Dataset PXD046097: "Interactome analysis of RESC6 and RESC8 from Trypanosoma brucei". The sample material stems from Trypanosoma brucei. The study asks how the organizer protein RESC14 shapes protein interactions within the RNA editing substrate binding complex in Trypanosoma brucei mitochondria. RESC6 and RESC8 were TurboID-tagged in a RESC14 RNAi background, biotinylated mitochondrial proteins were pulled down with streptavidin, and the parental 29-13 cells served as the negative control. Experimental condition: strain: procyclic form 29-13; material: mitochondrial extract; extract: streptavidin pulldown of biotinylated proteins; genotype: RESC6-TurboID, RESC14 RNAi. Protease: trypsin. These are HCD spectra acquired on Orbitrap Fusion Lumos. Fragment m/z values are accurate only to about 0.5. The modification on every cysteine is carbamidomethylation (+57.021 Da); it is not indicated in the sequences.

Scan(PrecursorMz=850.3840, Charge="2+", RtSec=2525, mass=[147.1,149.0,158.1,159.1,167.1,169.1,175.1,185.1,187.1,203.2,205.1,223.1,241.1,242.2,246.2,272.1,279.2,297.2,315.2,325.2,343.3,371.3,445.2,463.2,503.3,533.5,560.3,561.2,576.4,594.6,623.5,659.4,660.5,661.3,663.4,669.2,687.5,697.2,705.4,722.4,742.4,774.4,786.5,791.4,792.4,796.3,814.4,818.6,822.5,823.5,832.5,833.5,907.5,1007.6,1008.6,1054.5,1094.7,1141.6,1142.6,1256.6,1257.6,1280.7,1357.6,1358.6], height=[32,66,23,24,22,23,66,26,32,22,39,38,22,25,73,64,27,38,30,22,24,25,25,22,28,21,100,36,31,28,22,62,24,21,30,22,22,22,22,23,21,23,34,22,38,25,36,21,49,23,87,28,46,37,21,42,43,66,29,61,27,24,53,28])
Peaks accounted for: 175.1 [y1 +R], 246.2 [y2 +A], 576.4 [y5 +CAV], 663.4 [y6 +S], 792.4 [y7 +E], 907.5 [y8 +D], 1054.5 [y9 +F], 1141.6 [y10 +S], 1256.6 [y11 +D], 1357.6 [y12 +T], 786.5 [y14^2 +LT], 242.2 [b3 +AGL], 343.3 [b4 +T], 158.1 [y1-NH3], 774.4 [y7-H2O], 325.2 [b4-H2O], 1142.6 [y10 iso1], 1257.6 [y11 iso1], 1358.6 [y12 iso1]
Proposed peptide: AGLTTDSFDESCAVAR
Assignment confidence: confident
Chemical formula: C69H110N20O28S
Mass error: +0.9 ppm
Cleavages seen: 12 of 15
Neutral mass: 1698.753 Da